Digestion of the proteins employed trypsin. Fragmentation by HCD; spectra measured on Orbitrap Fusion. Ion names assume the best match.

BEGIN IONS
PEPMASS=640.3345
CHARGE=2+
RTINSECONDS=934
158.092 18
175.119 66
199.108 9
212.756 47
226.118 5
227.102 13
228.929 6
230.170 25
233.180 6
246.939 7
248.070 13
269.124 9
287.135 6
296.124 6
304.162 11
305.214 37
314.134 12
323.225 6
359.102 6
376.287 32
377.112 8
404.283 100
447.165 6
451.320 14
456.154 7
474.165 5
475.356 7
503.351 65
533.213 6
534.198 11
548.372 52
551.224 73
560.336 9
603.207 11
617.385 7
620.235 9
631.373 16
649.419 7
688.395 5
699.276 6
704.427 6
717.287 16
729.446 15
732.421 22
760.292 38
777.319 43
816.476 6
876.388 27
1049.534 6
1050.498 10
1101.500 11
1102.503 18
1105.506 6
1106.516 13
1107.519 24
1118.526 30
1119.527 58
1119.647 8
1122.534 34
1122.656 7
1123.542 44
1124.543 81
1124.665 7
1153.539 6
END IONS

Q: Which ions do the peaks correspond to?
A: 404.283 = b1; 551.224 = y4; 175.119 = y1; 503.351 = b2; 777.319 = y6; 760.292 = y6-17; 305.214 = whole tag; 376.287 = a1; 876.388 = y7; 158.092 = y1-17; 729.446 = b4; 227.102 = internal PE; 248.070 = internal SC(cam); 314.134 = internal PES; 534.198 = y4-17; 304.162 = y2; 603.207 = internal PESC(cam)E; 199.108 = internal PE-28; 377.112 = internal ESC(cam); 475.356 = a2; 287.135 = y2-17; 533.213 = y4-18; 296.124 = internal PES-18; 447.165 = y3-17; 816.476 = b5; 359.102 = internal ESC(cam)-18; 474.165 = internal PESC(cam)

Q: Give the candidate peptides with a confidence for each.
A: (tmtpro)-VVPESC(cam)ER (secure)

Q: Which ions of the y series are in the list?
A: y1, y2, y4, y6 and y7.